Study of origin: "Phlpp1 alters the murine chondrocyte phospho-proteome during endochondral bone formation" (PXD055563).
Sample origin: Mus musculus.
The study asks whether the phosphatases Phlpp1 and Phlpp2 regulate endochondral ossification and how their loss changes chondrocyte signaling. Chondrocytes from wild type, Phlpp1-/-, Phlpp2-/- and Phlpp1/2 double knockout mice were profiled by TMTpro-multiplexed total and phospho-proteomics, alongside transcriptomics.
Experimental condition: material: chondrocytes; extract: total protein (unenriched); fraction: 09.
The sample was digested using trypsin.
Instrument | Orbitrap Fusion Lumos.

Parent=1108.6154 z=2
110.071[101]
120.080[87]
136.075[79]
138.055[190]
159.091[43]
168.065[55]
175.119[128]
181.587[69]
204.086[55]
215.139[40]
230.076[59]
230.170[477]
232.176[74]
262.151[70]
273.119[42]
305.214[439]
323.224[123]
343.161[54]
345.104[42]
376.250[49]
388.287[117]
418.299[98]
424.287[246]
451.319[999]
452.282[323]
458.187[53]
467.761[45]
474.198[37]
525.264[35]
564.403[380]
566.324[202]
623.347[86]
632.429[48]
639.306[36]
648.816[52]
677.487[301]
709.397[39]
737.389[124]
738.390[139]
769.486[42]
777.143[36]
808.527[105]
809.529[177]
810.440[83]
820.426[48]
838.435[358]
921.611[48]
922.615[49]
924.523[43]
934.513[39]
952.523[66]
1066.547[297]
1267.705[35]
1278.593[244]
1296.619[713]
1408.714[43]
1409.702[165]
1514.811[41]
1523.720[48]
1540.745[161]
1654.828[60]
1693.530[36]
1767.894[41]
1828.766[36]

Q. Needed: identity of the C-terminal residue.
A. It is lysine (K).

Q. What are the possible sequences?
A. (+304.21)-FNGNTLDNDIMLIK(+304.21), probability 99%

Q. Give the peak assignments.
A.
  120.080 F immonium
  215.139 int TL
  230.076 int DN
  273.119 int GNT
  305.214 cleaved tag
  343.161 int LDN
  345.104 int DND
  424.287 a1
  451.319 y1
  452.282 b1
  458.187 int LDND
  474.198 int NDIM
  564.403 y2
  566.324 b2
  623.347 b3
  677.487 y3
  709.397 a4
  737.389 b4
  808.527 y4
  810.440 a5
  820.426 b5-H2O
  838.435 b5
  921.611 y5
  922.615 y5 13C
  1066.547 b7
  1278.593 b9-NH3

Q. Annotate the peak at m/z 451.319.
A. m/z 451.319 is labelled y1, which refers to the last residue (K), charge 1+.

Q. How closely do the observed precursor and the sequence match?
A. m/z calculated: 1108.6157. Resulting error: -0.2 ppm.